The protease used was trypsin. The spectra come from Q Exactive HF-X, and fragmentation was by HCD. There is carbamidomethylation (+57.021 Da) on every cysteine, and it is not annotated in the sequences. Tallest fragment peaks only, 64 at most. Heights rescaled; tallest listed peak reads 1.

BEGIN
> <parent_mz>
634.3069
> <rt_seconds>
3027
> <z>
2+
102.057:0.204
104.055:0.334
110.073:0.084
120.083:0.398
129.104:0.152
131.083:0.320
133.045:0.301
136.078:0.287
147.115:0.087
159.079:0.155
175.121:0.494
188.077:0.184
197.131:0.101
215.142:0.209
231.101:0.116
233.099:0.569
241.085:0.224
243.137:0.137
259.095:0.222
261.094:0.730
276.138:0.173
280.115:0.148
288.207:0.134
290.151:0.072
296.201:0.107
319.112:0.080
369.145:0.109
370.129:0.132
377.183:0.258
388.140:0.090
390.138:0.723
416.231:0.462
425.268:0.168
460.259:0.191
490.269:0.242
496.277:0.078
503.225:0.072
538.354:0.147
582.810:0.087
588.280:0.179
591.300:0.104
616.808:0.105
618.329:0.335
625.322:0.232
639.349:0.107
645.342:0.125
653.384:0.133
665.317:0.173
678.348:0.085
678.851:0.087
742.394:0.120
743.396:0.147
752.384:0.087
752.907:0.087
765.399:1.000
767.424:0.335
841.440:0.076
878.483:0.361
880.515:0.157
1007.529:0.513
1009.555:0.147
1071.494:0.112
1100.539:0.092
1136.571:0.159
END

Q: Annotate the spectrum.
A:
y1	175.12
y2	290.15
y3	377.18
y4	490.27
y5	618.33
y6	765.40
y7	878.48
y8	1007.53
y9	1136.57
b2	261.09
b3	390.14
b4	503.23
a2	233.10
int(EI-CO)	215.14
int(EE-CO)	231.10
int(EE-H2O)	241.09
int(EI)	243.14
int(EE)	259.10
int(FQ)	276.14
imm. E	102.06
imm. M	104.06
imm. F	120.08

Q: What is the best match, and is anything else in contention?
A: MEEIFQISDR [90%]

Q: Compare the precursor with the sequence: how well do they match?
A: Against the calculated m/z of 634.3030, the error is +6.2 ppm.

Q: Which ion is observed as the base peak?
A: The identity of the m/z 765.399 peak is y6: the last 6 residues (FQISDR), charge 1+.

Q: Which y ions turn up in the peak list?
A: y1, y2, y3, y4, y5, y6, y7, y8 and y9.

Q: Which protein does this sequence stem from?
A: Sugar ABC transporter ATP-binding protein (MX635_05415, A0AAW8RC61, Carnobacterium divergens), residues 199 to 208; the same sequence is also encoded elsewhere (other genes: 1).